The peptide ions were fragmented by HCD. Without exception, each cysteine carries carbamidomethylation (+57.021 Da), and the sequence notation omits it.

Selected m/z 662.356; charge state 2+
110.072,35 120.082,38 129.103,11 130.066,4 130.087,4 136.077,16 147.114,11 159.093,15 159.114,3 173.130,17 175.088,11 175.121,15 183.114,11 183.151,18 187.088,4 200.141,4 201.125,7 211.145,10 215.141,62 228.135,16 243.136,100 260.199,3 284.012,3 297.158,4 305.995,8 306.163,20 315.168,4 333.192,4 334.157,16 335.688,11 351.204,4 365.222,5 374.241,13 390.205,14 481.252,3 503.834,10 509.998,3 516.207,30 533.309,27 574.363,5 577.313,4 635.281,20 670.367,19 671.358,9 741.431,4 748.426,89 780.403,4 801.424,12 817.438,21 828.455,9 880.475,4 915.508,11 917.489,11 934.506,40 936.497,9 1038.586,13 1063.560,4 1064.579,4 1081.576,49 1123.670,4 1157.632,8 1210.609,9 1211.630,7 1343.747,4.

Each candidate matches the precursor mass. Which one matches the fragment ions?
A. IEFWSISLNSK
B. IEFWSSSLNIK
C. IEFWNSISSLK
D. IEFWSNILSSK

IEFWSSSLNIK, labeled B. The counts of b and y ions that match are 7 for A, 10 for B, 8 for C and 7 for D.

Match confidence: very strong
Labelled peaks: 147.114 is y1 | 260.199 is y2 | 374.241 is y3 | 574.363 is y5 | 748.426 is y7 | 934.506 is y8 | 1081.576 is y9 | 1210.609 is y10 | 243.136 is b2 | 390.205 is b3 | 129.103 is y1-H2O | 130.087 is y1-NH3 | 1063.560 is y9-H2O | 215.141 is a2 | 173.130 is int. SL-CO | 183.114 is int. SL-H2O | 200.141 is int. LN-CO | 201.125 is int. SL | 228.135 is int. LN | 297.158 is int. SLN-H2O | 306.163 is int. FW-CO | 315.168 is int. SLN | 334.157 is int. FW | 120.082 is Imm-F | 159.093 is Imm-W